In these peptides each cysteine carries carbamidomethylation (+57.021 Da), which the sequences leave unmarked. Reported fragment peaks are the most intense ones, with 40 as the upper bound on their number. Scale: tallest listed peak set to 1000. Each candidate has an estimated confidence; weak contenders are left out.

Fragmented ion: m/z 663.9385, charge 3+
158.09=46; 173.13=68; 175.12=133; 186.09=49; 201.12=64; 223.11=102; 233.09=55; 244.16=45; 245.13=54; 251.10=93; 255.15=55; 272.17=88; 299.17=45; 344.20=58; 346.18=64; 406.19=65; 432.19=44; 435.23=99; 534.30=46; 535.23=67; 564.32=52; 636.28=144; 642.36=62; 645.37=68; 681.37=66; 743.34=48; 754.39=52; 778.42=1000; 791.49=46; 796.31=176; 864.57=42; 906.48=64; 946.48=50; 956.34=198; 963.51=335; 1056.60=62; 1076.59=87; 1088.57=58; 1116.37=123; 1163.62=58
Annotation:
175.12  y1 +R
406.19  y3 +CA
535.23  y4 +E
636.28  y5 +T
796.31  y6 +C
956.34  y7 +C
1116.37  y8 +C
432.19  b4
158.09  y1-NH3
743.34  b7-H2O
Proposed peptides:
1) TCGLLESLCCCTECAR - high
Precursor mass error: +2.7 ppm
Explained intensity: 25%
Backbone bonds with an ion: 8 of 15
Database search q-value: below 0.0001
Species: Homo sapiens
Order taken from the database: T1-L4, L5-L8, C14-A15

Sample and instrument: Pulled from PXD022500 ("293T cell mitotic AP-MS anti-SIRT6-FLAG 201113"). Organism: Homo sapiens. Sample details: strain: HEK293T; material: cells; treatment: paclitaxel (mitotic arrest); time: mitosis; medium: DMEM with 10% fetal bovine serum; extract: anti-FLAG immunoprecipitation, in-gel digest. Peptides were generated by digestion with trypsin. Acquisition details: instrument Q Exactive HF, fragmentation HCD.